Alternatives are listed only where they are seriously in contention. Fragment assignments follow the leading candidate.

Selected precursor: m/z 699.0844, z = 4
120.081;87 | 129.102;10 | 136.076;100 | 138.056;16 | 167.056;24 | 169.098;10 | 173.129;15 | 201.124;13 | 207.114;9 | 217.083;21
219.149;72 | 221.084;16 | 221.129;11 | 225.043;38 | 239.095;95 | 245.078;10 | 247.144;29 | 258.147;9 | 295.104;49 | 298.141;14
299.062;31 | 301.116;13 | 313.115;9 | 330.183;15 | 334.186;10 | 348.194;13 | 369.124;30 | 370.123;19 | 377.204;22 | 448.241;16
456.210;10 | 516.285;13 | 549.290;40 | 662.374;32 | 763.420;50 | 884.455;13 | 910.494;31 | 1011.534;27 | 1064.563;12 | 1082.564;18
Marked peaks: 120.081 imm(F); 129.102 y1-H2O; 136.076 imm(Y); 169.098 internal PA; 173.129 internal VT-CO; 201.124 internal VT; 217.083 internal TD; 219.149 a2; 245.078 internal DE; 247.144 b2; 258.147 y2-H2O; 298.141 internal PAE; 301.116 internal DGQ; 330.183 b3-H2O; 348.194 b3; 377.204 y3; 448.241 y4; 516.285 b5-H2O; 549.290 y5; 662.374 y6; 763.420 y7; 884.455 b9-H2O; 910.494 y8; 1011.534 y9; 1064.563 y10-H2O; 1082.564 y10
Top hit: FVTVSPAEAYTDEDGQATFTITATEK isolated at M+1 - 0.90
Modifications: none
Calculated monoisotopic mass: 2791.3076 Da
Bonds covered: 10 of 25
Source protein: Big-1 domain-containing protein (BIY37_01210, A0A1V6M312)
Precursor neutral mass: 2792.308 Da (M+1 peak)
Residues whose order the peaks leave open: F1-V2, V4-Q16, T24-K26

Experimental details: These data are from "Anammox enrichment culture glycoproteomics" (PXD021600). The study covers Candidatus Kuenenia stuttgartensis and Candidatus Brocadia sapporoensis. Sample details: material: enrichment culture biomass. The protease used was trypsin. Setup: Q Exactive, HCD.